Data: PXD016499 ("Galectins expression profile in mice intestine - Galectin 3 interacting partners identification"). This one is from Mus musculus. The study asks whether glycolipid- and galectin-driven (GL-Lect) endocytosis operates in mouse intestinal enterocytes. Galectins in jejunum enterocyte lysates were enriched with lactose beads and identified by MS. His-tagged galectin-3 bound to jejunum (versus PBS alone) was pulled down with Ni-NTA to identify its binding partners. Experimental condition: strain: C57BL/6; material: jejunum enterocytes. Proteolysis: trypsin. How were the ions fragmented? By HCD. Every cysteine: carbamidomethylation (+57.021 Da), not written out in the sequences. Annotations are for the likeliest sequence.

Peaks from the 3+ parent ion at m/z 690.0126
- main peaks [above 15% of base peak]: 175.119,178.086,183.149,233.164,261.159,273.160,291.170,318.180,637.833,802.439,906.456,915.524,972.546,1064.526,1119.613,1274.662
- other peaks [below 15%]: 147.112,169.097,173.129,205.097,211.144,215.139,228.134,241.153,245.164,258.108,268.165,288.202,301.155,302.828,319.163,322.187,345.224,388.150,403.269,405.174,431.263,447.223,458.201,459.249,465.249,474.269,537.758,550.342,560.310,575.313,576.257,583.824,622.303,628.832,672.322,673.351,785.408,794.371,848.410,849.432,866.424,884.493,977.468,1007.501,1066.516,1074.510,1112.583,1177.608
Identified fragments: {"178.086": "a1", "637.833": "y12 2+", "1064.526": "y10", "291.170": "a2", "1274.662": "y12", "906.456": "y8", "175.119": "y1", "849.432": "y7", "1007.501": "y9", "628.832": "y12-H2O 2+", "319.163": "b2", "301.155": "b2-H2O", "447.223": "b3", "1177.608": "y11", "622.303": "y4", "673.351": "y13 2+", "228.134": "internal-GGL", "459.249": "y3", "405.174": "internal-QEF", "268.165": "internal-PLG", "866.424": "y16-H2O 2+", "322.187": "y2", "794.371": "b6"}
Call: (ac)-YLQEFAPLGTGGGLYHFR, 0.85
Modifications: acetylation on the N-terminus
Molecular formula: C98H138N24O26
Precursor error: -2.6 ppm
Intensity explained: 35%
Cleavages seen: 13 of 17
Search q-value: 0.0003
Protein match: Mannose-1-phosphate guanylyltransferase regulatory subunit alpha (Gmppa, Q922H4)
Position in protein: 82-99
Organism: Mus musculus
Order not fixed by the main ion series: Y1-L2, E4-F5, G12-L14